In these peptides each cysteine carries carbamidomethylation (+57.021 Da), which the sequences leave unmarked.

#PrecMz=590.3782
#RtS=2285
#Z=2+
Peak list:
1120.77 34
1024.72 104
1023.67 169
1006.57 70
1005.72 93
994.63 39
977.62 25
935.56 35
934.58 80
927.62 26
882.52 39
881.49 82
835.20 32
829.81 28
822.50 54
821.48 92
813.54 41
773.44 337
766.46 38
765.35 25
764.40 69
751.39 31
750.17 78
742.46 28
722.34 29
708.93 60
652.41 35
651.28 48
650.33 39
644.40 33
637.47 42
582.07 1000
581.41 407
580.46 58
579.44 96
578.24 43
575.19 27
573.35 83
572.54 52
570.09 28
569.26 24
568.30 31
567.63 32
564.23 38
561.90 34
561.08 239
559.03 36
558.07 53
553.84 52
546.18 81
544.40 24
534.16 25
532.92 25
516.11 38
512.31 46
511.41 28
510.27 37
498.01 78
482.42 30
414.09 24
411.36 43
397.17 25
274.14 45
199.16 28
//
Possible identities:
  RPLAQAIAIAR (0.99)
Mods: none | Precursor mass error: +14.5 ppm | Cleavages seen: 7 of 10 | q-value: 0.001 | Observed mass: 1178.742 Da
Fragment annotation: 512.31 [y(10)++], 581.41 [p-H2O++], 637.47 [b(6)+], 742.46 [y(7)+], 813.54 [y(8)+], 821.48 [b(8)+], 822.50 [b(8)+ isotope], 934.58 [b(9)+], 935.56 [b(9)+ isotope], 977.62 [a(10)+], 1005.72 [b(10)+], 1023.67 [y(10)+], 1024.72 [y(10)+ isotope]

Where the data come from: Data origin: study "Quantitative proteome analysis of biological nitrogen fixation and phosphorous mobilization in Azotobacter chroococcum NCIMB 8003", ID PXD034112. Label-free quantitative proteomics of the free-living diazotroph Azotobacter chroococcum grown under nitrogen-fixing (diazotrophic) and/or phosphorus-mobilizing conditions. Cells were sampled at matched growth and consumption rates to compare proteome changes between conditions. The dataset was later reanalysed to test how statistical methods affect functional enrichment. Sample details: organism: Azotobacter chroococcum; strain: NCIMB 8003; material: cells. Peptides were generated by digestion with trypsin. The instrument was Orbitrap Fusion, and the fragmentation method was CID. Fragment masses are of low resolution, good to about 0.5 m/z.